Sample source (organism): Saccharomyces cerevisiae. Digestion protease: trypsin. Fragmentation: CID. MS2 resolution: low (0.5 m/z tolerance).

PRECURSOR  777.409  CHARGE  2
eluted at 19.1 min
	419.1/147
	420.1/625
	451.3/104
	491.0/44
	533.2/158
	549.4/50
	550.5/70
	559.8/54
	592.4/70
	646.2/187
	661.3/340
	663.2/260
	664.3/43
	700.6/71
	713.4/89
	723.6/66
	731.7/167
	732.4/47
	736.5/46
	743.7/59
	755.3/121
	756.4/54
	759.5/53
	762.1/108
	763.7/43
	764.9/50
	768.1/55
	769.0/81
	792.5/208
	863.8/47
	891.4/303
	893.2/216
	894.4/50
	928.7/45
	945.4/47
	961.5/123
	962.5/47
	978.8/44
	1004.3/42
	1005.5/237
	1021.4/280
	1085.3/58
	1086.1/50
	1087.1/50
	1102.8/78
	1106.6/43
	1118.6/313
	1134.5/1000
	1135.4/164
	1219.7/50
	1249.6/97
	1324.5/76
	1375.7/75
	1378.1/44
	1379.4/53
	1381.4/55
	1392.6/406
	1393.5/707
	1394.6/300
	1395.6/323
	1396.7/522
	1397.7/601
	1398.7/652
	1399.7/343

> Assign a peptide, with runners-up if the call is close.
(itraq8)-DLQMVNITC(cam)R
Match probability: 99%

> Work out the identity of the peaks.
{"y4": 549.4, "y5": 663.2, "y7": 893.2, "y8": 1021.4, "y9": 1134.5, "b1": 420.1, "b2": 533.2, "b3": 661.3, "b4": 792.5, "b5": 891.4, "b6": 1005.5, "b7": 1118.6, "b8": 1219.7, "y3-NH3": 419.1, "y5-NH3": 646.2, "y5 isotope": 664.3, "y7 isotope": 894.4, "y9 isotope": 1135.4}

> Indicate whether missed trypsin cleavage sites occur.
Missed cleavages: none.

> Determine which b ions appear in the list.
b1, b2, b3, b4, b5, b6, b7 and b8.

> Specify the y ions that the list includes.
y4, y5, y7, y8 and y9.